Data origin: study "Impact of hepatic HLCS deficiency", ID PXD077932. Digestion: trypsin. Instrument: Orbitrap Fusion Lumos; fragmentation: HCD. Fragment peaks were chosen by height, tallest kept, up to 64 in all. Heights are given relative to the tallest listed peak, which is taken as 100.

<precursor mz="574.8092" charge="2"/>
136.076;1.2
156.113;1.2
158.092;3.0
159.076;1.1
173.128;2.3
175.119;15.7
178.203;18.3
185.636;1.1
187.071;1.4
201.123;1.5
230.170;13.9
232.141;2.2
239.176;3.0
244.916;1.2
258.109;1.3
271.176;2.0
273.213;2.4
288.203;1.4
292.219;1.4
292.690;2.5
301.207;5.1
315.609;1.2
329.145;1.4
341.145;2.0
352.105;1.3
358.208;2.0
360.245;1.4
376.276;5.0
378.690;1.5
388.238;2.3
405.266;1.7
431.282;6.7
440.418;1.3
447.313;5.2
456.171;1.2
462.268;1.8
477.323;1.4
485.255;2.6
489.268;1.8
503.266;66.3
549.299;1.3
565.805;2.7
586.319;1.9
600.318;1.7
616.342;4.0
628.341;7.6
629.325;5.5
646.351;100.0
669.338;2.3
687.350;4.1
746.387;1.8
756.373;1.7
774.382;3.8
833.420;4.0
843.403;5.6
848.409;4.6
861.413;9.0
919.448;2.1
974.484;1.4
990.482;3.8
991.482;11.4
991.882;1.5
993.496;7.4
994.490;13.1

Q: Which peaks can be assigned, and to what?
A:
y1 +R 175.119
y2 +L 288.203
y4 +SS 462.268
y5 +S 549.299
y6 +P 646.351
y8 +SD 848.409
b1 +[TMT6plex]-A 301.207
b2 +S 388.238
b3 +D 503.266
b4 +P 600.318
b5 +S 687.350
b6 +S 774.382
b7 +S 861.413
y1-NH3 158.092
y2-NH3 271.176
y3-NH3 358.208
y6-H2O 628.341
y6-NH3 629.325
b3-H2O 485.255
b5-H2O 669.338
b6-H2O 756.373
b7-H2O 843.403
a1 273.213
a2 360.245
a6 746.387
a7 833.420
precursor-H2O²⁺ 565.805
internal-SL-CO 173.128
internal-SL 201.123
whole tag 230.170

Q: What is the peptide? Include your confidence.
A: [TMT6plex]-ASDPSSSLR
Confidence: 0.99
Close rivals: n/a